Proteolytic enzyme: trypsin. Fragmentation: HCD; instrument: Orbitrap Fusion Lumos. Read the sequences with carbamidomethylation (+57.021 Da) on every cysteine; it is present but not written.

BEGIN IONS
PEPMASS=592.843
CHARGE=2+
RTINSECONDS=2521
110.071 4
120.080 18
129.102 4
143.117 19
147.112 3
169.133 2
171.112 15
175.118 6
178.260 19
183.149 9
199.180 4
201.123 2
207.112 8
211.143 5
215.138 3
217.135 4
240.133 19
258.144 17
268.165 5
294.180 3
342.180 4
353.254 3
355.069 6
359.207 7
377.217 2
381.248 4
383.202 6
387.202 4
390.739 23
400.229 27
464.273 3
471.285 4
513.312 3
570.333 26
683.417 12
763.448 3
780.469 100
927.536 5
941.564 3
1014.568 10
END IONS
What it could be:
1) GLSFPLGIPQR, probability 99%
Modified residues: none | Calculated monoisotopic mass: 1183.6713 Da | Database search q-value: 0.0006
Peaks accounted for: 780.469: y7 | 400.229: y3 | 570.333: y5 | 390.739: y7^2 | 240.133: b3-H2O | 143.117: a2 | 120.080: F immonium | 258.144: b3 | 171.112: b2 | 683.417: y6 | 1014.568: y9 | 183.149: PL-CO internal | 383.202: y3-NH3 | 175.118: y1 | 211.143: PL internal | 927.536: y8 | 268.165: PLG internal | 387.202: b4-H2O | 381.248: PLGI internal | 464.273: y8^2 | 513.312: y4 | 763.448: y7-NH3 | 201.123: LS internal